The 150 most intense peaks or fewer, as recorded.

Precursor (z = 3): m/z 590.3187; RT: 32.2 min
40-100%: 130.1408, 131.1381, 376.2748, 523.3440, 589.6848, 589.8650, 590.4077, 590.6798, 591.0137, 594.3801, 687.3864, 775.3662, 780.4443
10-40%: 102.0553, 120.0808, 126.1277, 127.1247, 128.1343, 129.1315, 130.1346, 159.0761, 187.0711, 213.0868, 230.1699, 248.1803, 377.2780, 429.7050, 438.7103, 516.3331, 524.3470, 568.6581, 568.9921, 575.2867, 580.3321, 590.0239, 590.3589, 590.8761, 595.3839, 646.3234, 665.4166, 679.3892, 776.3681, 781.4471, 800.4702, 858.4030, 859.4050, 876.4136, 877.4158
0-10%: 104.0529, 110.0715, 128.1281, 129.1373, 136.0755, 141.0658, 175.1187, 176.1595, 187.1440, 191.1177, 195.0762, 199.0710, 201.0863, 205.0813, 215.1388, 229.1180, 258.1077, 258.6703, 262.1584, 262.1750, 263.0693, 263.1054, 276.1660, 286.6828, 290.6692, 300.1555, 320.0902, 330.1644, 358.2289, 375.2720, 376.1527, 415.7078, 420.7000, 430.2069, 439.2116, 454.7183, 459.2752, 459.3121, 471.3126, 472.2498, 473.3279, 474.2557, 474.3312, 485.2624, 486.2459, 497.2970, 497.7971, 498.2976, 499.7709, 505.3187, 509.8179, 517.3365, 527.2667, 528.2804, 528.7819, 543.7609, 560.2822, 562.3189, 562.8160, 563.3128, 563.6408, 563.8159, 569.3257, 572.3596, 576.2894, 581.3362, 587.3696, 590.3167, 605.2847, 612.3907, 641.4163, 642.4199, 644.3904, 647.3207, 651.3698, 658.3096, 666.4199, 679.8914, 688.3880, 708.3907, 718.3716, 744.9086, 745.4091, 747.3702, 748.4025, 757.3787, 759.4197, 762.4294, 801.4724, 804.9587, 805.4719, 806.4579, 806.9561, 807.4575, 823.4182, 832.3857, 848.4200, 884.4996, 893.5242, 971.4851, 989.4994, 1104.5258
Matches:
1. (+229.16)-ETDAETLN(+0.98)AAFK(+229.16) 0.99
PTMs: a TMT 6/10/11-plex tag on the N-terminus, deamidation on N8 and a TMT 6/10/11-plex tag on K12
Monoisotopic mass: 1767.9296 Da
Precursor error: +2.6 ppm
Matched intensity: 49%
Cleavages seen: 9 of 11
Source protein: Glyceraldehyde-3-phosphate dehydrogenase (gap, A0A6P1ZG86)
Residues: 252-263
Organism: Oceanidesulfovibrio marinus
Residues the ladder does not order: E1-D3
Identified fragments:
376.2748  y1
594.3801  y3
523.3440  y2
130.1408  tag reporter
775.3662  b5
131.1381  tag reporter
780.4443  y5
876.4136  b6
858.4030  b6-H2O
129.1315  tag reporter
230.1699  cleaved tag
120.0808  imm. F
646.3234  b4
128.1343  tag reporter
575.2867  b3
126.1277  tag reporter
130.1346  tag reporter
127.1247  tag reporter
159.0761  int. DA-CO
595.3839  y3 13C
187.0711  int. DA
877.4158  b6 13C
781.4471  y5 13C
776.3681  b5 13C
665.4166  y4
524.3470  y2 13C
859.4050  b6-H2O 13C
102.0553  imm. E
377.2780  y1 13C
330.1644  int. TLN(+0.98)
187.1440  int. TL-CO
258.1077  int. N(+0.98)AA
229.1180  int. LN(+0.98)
590.3167  prec^3
215.1388  int. TL
576.2894  b3 13C
747.3702  a5
647.3207  b4 13C
666.4199  y4 13C
129.1373  tag reporter
300.1555  int. LN(+0.98)A
989.4994  b7
1104.5258  b8
893.5242  y6
262.1750  y2^2
971.4851  b7-H2O
848.4200  a6
201.0863  int. AE
128.1281  tag reporter

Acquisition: This sample is of Oceanidesulfovibrio marinus origin. Sample details: run type: fraction series; strain: CS1; material: cells. Proteolysis was carried out with trypsin. Measured on Q Exactive Plus (HCD).